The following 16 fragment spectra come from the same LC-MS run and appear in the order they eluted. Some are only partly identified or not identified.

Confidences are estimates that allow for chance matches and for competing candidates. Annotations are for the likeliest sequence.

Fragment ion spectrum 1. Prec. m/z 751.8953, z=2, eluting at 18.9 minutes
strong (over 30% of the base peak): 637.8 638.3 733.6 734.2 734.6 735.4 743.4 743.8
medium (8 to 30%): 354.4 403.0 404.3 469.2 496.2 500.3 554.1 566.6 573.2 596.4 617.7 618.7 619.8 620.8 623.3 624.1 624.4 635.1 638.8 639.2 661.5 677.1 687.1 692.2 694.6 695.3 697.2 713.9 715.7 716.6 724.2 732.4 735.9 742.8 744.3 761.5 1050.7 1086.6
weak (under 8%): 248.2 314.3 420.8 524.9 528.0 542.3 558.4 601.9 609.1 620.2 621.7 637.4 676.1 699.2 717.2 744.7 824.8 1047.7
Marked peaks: 500.3 (y4), 558.4 (y11^2+), 566.6 (b12^2+), 354.4 (y3-18), 743.4 (precursor-18^2+)
Possible sequences:
1. QGSDASAVATDKKPK, 60%
Measured neutral mass: 1501.776 Da

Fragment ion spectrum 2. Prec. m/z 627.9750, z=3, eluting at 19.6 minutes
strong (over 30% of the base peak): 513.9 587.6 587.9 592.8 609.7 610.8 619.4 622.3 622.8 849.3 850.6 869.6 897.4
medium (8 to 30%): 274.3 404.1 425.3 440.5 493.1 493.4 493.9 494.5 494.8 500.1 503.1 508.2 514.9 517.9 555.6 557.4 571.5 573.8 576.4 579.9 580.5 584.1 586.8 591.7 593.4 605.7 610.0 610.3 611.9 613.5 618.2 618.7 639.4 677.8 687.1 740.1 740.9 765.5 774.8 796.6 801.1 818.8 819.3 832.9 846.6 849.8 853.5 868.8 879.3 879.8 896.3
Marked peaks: 404.1 (y4), 849.3 (y9), 425.3 (y9^2+), 639.4 (b5), 896.3 (b8 +GVT), 609.7 (b11^2+ +HPS), 740.1 (b14^2+ +SSS), 832.9 (b16^2+ +SV), 493.9 (y10^2+ or b14^3+)
Possible sequences:
1. RSHEEGVTHPSSSSSVAK, 99%
Mass error: +2.9 ppm | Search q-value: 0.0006 | Measured neutral mass: 1880.903 Da

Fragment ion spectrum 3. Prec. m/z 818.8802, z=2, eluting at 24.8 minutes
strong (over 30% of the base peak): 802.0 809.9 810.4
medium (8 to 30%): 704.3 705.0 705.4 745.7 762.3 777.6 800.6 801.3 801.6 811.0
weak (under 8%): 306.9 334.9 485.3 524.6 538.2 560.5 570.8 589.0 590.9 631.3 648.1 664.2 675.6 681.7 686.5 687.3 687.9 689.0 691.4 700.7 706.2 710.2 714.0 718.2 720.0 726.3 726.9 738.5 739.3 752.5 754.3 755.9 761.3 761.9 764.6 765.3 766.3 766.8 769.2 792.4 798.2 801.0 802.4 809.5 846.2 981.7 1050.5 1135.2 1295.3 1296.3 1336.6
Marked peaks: 664.2 (y5), 777.6 (y6 +I), 1050.5 (y9 +GSE), 1336.6 (b12-17), 745.7 (b13^2+ or y13-18^2+), 809.9 (precursor-18^2+)
Possible sequences:
1. QNVNMGSEINHEHK, 90%
Mass error: +2.1 ppm | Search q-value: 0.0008 | Measured neutral mass: 1635.746 Da

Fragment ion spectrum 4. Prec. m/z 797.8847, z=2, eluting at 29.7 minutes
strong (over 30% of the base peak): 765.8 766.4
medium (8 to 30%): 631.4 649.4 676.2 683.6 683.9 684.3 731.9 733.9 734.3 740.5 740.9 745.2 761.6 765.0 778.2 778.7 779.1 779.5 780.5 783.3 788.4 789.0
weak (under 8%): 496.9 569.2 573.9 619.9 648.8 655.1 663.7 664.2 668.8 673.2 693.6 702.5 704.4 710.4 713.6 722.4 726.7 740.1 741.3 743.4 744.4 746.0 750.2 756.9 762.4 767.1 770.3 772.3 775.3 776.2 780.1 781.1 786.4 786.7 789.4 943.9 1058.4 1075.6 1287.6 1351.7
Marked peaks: 649.4 (y5), 786.4 (y6 +H), 1075.6 (b9), 1351.7 (b11 +YL), 1058.4 (b9-17), 631.4 (y5-18 or y10^2+), 789.0 (precursor-18^2+)
Possible sequences:
1. AM(ox)DLSM(ox)KHEYLPK, 90%
Mass error: +1.1 ppm | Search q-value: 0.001 | Measured neutral mass: 1593.755 Da

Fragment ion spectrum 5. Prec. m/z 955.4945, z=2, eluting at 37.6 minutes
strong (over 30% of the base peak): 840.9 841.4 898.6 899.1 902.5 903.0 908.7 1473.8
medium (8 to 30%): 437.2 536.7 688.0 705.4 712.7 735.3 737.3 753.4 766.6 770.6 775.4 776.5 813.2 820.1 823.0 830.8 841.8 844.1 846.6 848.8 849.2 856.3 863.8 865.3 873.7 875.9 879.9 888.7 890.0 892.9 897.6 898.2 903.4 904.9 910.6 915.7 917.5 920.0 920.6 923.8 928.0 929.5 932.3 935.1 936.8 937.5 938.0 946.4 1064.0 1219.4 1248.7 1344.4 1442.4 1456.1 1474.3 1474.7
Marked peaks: 705.4 (y6), 865.3 (y7 +C(cam)), 1248.7 (y11), 1473.8 (y13 +PQ), 437.2 (b4), 846.6 (b8), 917.5 (b9 +A), 946.4 (precursor-18^2+)
Possible sequences:
1. VLSHPQALAQC(cam)ENTLTK, 99%
Mass error: +0.9 ppm | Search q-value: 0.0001 | Measured neutral mass: 1908.974 Da

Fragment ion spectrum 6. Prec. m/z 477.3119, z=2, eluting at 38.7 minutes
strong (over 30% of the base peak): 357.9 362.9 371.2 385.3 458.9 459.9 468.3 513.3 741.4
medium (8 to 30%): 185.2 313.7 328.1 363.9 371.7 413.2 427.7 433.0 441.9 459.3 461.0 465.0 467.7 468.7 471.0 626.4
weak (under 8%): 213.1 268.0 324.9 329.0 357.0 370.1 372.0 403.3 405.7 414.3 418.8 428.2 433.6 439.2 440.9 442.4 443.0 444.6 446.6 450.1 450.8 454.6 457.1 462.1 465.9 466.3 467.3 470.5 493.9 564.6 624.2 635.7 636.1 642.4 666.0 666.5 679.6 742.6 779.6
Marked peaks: 385.3 (y3 +PLR), 513.3 (y4 +K), 626.4 (y5 +I), 313.7 (y5^2+), 741.4 (y6 +D), 371.2 (y6^2+), 427.7 (y7^2+ +L), 213.1 (b2 +VL), 328.1 (b3 +D), 666.5 (b6 +IKP), 779.6 (b7 +L), 185.2 (a2), 468.3 (precursor-18^2+)
Possible sequences:
1. VLDIKPLR, 99%
Mass error: +2.4 ppm | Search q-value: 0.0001 | Measured neutral mass: 952.609 Da

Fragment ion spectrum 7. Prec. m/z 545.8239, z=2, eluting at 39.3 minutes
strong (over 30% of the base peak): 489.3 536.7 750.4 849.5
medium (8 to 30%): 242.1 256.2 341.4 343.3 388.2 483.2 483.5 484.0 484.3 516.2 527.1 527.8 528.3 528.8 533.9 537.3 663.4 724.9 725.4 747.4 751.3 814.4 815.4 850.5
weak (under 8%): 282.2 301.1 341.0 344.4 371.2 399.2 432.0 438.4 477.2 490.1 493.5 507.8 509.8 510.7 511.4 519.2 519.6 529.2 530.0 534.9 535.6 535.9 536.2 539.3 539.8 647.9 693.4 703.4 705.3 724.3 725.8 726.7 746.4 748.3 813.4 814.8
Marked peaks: 388.2 (y4), 516.2 (y5 +Q), 663.4 (y6 +F), 750.4 (y7 +S), 849.5 (y8 +V), 489.3 (y9^2+ +K), 242.1 (b2 +LK), 703.4 (b6), 371.2 (y4-17), 536.7 (precursor-18^2+), 751.3 (y7 13C), 850.5 (y8 13C)
Possible sequences:
1. LKVSFQGVGR, 99%
Mass error: +3.5 ppm | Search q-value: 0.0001 | Measured neutral mass: 1089.633 Da

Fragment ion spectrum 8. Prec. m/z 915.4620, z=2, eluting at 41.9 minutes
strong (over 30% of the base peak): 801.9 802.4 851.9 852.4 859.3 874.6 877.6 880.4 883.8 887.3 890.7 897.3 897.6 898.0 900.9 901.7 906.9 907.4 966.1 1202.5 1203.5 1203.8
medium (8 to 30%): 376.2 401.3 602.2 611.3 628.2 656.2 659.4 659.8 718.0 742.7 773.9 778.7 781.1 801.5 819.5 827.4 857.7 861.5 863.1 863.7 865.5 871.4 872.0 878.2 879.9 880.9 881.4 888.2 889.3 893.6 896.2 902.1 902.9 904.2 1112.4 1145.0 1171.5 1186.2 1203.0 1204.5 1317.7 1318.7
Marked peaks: 802.4 (y7), 1202.5 (y11), 1317.7 (y12 +D), 659.4 (y12^2+), 801.9 (y15^2+ +GLD), 628.2 (b6), 871.4 (y8-18), 611.3 (b6-17)
Possible sequences:
1. NIGLDDPDTSEKGLVEK, 90%
Mass error: +2.2 ppm | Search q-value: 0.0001 | Measured neutral mass: 1828.909 Da

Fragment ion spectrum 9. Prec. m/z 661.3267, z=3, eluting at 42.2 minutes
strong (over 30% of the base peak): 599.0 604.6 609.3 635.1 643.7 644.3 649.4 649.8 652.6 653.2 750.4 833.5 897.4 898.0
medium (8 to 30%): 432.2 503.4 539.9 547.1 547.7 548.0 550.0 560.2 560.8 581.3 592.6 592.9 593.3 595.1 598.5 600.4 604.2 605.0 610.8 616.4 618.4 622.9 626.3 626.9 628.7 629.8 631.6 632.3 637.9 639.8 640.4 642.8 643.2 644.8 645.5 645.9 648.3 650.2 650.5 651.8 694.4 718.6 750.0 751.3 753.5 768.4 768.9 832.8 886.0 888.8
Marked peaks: 750.4 (y6), 649.4 (y11^2+), 768.4 (y13^2+ +TH), 897.4 (y15^2+ +EE), 599.0 (y15^3+), 645.5 (b12^2+), 560.2 (b10^2+ or y4-18), 751.3 (y6 13C)
Possible sequences:
1. STEETHYVTALGDQFKR, 90%
Mass error: +2.1 ppm | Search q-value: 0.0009 | Measured neutral mass: 1980.958 Da

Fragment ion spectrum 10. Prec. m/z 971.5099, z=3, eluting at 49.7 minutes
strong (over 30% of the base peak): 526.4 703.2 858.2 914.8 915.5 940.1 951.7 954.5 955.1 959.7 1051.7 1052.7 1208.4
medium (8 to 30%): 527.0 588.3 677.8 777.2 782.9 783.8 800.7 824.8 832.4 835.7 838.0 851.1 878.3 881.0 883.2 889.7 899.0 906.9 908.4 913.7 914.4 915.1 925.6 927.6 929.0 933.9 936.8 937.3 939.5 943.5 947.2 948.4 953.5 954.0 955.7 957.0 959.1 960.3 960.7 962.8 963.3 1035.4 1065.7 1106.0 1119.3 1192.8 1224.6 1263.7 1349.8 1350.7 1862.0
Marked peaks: 1051.7 (y9), 526.4 (y9^2+), 782.9 (y15^2+), 948.4 (b8), 1349.8 (b12), 824.8 (b16^2+), 1862.0 (b18 +LT), 913.7 (b26^3+), 881.0 (b17^2+ or y17-18^2+), 954.5 (y8 or y18^2+), 1350.7 (b12 13C)
Possible sequences:
1. VFDTTLRDGEQSPGGSLTPPQKLEIAR, 90%
Mass error: +1.3 ppm | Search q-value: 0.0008 | Measured neutral mass: 2911.508 Da

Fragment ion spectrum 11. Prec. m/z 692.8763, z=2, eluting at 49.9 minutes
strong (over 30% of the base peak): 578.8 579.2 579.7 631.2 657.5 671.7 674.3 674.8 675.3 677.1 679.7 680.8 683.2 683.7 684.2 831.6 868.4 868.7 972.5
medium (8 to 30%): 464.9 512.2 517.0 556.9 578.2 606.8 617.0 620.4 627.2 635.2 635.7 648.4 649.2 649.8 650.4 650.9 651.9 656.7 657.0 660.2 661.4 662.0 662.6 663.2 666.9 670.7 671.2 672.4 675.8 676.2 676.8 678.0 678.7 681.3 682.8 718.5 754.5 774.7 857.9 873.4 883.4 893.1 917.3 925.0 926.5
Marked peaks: 631.2 (y5), 873.4 (y7 +EL), 972.5 (y8 +V), 657.5 (y11^2+ +LEV), 512.2 (b5), 754.5 (b7 +EL), 883.4 (b8 +E), 684.2 (precursor-18^2+)
Possible sequences:
1. ALEVVELEQQAR, 90%
Mass error: +1.6 ppm | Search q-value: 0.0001 | Measured neutral mass: 1383.738 Da

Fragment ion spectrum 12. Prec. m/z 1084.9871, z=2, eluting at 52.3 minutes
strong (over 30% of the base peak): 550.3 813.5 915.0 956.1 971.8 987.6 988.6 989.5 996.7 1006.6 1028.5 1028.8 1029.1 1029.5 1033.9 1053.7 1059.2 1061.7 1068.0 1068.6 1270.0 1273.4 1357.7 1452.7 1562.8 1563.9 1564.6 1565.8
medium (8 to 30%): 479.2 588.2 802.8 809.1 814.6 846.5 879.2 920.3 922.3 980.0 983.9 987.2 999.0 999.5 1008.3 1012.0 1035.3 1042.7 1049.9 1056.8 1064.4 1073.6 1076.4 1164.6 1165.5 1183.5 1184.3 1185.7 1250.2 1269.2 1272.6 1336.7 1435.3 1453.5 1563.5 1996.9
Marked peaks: 588.2 (y5), 813.5 (y7 +PQ), 1336.7 (y11), 1562.8 (y13 +PE), 479.2 (b4), 1453.5 (b12), 1563.5 (b13-18), 814.6 (y7 13C)
Possible sequences:
1. SFDEQPETYVC(cam)PQC(cam)IAPK, 90%
Mass error: +1.9 ppm | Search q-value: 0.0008 | Measured neutral mass: 2167.960 Da

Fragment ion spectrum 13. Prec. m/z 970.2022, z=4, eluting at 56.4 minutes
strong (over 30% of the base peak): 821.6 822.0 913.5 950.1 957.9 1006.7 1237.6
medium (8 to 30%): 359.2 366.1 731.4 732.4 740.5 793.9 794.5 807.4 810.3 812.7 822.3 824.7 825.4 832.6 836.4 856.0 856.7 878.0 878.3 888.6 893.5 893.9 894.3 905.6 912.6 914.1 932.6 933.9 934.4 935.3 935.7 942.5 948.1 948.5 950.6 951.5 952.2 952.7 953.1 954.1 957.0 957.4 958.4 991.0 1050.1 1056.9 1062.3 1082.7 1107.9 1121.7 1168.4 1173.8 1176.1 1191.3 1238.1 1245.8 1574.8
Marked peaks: 359.2 (y3 +PSR), 731.4 (y6 +PFQ), 832.6 (y7 +T), 793.9 (y14^2+), 893.5 (y16^2+ +AK), 950.1 (y17^2+ +I), 1006.7 (y18^2+ +I), 821.6 (b7), 933.9 (b17^2+), 1082.7 (b20^2+ +IIA), 1245.8 (b23^2+ +KPT)
Possible sequences:
1. TLMM(ox)SLQDDDQNAGTTQIIAKPTPNDDDTPFQPSR, 50%
2. TLM(ox)MSLQDDDQNAGTTQIIAKPTPNDDDTPFQPSR, 40%
These differ only in where the modification sits.
Measured neutral mass: 3876.780 Da

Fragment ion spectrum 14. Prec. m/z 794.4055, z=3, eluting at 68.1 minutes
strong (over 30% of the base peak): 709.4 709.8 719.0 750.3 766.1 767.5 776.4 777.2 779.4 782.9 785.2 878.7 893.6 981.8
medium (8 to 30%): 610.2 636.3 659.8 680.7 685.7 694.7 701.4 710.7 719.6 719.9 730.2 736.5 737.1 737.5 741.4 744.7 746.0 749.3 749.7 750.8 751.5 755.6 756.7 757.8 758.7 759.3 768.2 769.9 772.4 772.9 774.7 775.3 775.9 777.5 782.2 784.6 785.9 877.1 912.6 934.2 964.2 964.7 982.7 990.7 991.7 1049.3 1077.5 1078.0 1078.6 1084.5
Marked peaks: 893.6 (y7), 775.3 (b8), 659.8 (b13^2+), 709.8 (b14^2+ +V), 934.2 (b18^2+), 990.7 (b19^2+ +L)
Possible sequences:
1. LPPPPDASDEEAVVAYNTLLNR, 60%
Measured neutral mass: 2380.195 Da

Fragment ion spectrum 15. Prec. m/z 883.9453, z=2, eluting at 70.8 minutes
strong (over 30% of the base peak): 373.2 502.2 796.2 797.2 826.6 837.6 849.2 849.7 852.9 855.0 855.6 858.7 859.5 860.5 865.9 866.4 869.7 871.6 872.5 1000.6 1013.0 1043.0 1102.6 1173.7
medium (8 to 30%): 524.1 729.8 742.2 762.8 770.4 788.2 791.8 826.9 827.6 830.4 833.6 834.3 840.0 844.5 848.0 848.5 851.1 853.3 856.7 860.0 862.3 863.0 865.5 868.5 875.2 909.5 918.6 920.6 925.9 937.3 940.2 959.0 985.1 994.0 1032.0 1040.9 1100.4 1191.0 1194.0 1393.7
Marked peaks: 373.2 (y3 +PEK), 502.2 (y4 +E), 1102.6 (y9), 1173.7 (y10 +A), 1393.7 (y12 +GY), 875.2 (precursor-18^2+)
Possible sequences:
1. C(cam)NVGYAFINLIEPEK, 90%
Mass error: +2.9 ppm | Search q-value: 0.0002 | Measured neutral mass: 1765.876 Da

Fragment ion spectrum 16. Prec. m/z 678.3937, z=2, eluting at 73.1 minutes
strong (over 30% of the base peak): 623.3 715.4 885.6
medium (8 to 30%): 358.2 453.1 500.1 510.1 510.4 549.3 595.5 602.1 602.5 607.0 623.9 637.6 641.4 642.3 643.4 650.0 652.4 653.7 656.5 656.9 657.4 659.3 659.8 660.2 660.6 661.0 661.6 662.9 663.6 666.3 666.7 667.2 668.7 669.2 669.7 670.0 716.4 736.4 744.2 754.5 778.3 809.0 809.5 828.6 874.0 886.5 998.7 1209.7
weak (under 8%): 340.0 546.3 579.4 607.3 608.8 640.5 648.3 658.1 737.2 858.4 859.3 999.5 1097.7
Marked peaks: 715.4 (y6), 828.6 (y7 +I), 885.6 (y8 +G), 998.7 (y9 +L), 500.1 (y9^2+), 1097.7 (y10 +V), 358.2 (b3 +EEV), 641.4 (b6 +LGI), 754.5 (b7 +L), 1209.7 (b11), 623.3 (b6-18), 736.4 (b7-18), 716.4 (y6 13C), 737.2 (b7-18 13C), 886.5 (y8 13C)
Possible sequences:
1. EEVLGILDQIVK, 99%
Mass error: +1.5 ppm | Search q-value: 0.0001 | Measured neutral mass: 1354.773 Da

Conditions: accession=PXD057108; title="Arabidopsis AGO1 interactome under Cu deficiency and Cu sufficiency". The origin of the sample is Arabidopsis thaliana. Experimental condition: strain: Col-0; material: seedlings; time: 12 days growth; extract: Strep-Tactin affinity purification of TST-AGO1 complexes. The protease used was trypsin. The peptide ions were fragmented by CID; the mass spectrometer was Orbitrap Fusion. Fragments were measured at unit resolution, so match them within 0.5 m/z.